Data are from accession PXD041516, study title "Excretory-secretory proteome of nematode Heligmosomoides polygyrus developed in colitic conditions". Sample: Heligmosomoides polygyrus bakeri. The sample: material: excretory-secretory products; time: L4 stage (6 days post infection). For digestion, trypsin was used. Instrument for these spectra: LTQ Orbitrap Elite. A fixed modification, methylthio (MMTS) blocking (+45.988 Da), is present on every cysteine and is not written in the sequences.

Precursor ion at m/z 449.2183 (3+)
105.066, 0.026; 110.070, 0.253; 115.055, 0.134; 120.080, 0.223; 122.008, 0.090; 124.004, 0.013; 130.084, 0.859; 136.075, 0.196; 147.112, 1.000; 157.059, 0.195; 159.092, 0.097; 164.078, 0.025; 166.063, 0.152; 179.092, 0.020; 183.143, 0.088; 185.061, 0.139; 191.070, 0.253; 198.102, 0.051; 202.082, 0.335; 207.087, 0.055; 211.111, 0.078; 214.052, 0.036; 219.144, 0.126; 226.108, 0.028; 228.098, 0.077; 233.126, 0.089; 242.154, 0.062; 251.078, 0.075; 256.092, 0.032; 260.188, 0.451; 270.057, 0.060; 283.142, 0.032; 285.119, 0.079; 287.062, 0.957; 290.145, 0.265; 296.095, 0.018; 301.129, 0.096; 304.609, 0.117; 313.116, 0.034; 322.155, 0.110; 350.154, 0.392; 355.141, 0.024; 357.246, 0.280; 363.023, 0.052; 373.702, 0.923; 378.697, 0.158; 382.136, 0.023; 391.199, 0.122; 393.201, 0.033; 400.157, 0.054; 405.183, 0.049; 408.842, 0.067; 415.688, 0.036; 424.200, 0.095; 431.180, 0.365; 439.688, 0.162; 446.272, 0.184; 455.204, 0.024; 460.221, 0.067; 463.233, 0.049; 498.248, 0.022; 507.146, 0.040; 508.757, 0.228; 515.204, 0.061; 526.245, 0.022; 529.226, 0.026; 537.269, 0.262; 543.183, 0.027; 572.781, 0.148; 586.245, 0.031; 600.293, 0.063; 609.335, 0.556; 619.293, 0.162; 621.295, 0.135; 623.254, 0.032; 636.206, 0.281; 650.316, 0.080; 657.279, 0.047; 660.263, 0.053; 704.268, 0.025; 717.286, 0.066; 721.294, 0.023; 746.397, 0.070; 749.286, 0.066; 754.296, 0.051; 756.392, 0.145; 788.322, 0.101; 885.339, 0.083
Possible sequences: {"SNAGPYHMMPIK": "99%"}
Mods: none; Elemental formula: C59H92N16O16S2; Calculated mass: 1344.6319 Da; Bond coverage: 7 of 11; Residues the ladder does not order: S1-N2, H7-M9, P10-I11
What each peak is: 110.070 -> immonium H; 136.075 -> immonium Y; 147.112 -> y1; 202.082 -> b2; 256.092 -> b3-NH3; 313.116 -> b4-NH3; 357.246 -> y3; 378.697 -> y6^2+; 455.204 -> internal GPYH; 460.221 -> y7^2+; 508.757 -> y8^2+; 537.269 -> y9^2+; 572.781 -> y10^2+; 621.295 -> y11-NH3^2+; 660.263 -> internal PYHMM; 756.392 -> y6